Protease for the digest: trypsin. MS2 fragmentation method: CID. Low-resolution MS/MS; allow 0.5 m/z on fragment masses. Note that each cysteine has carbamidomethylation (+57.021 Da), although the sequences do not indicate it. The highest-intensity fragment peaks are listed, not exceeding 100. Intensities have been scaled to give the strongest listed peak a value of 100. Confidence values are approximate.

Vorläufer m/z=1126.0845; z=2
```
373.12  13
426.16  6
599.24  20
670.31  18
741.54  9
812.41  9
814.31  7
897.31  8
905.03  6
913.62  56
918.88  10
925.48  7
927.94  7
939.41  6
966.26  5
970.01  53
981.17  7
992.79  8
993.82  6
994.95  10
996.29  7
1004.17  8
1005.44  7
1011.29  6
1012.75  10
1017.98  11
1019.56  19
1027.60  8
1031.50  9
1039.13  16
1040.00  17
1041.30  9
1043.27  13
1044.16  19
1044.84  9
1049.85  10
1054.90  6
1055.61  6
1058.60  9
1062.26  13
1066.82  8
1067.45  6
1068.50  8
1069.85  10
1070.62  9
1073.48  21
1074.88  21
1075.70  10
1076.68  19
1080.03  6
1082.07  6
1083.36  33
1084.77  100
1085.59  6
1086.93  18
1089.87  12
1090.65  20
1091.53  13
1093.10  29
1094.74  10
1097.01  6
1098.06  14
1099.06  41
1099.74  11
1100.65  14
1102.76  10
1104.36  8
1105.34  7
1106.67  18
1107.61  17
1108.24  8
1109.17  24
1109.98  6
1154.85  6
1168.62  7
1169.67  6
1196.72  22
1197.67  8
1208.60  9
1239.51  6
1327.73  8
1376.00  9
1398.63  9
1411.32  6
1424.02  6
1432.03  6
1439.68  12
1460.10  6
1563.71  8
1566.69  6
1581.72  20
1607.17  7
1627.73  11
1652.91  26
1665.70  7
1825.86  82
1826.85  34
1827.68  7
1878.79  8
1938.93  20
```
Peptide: NVVLPTGGDAMIASLAAAPEPEK
Conf.: toss-up, 50%
Could also be: NVVLPTGGDAMIASIAAAPEPEK, toss-up, 50%
Leucine and isoleucine cannot be told apart here.
Precursor neutral mass: 2250.154 Da
Peak identities, assuming the first:
| m/z | ion |
|---|---|
| 373.12 | y3 |
| 599.24 | y5 |
| 670.31 | y6 |
| 812.41 | y8 |
| 925.48 | y9 |
| 1083.36 | y11 |
| 1196.72 | y12 |
| 1327.73 | y13 |
| 1398.63 | y14 |
| 1627.73 | y17 |
| 814.31 | y17²⁺ |
| 1825.86 | y19 |
| 913.62 | y19²⁺ |
| 1938.93 | y20 |
| 970.01 | y20²⁺ |
| 1019.56 | y21²⁺ |
| 426.16 | b4 |
| 1055.61 | b11 |
| 1168.62 | b12 |
| 1239.51 | b13 |
| 1439.68 | b15 |
| 1581.72 | b17 |
| 1652.91 | b18 |
| 1878.79 | b20 |
| 1563.71 | b17-H2O |
| 1169.67 | b12 M+1 |
| 1197.67 | y12 M+1 |
| 1826.85 | y19 M+1 |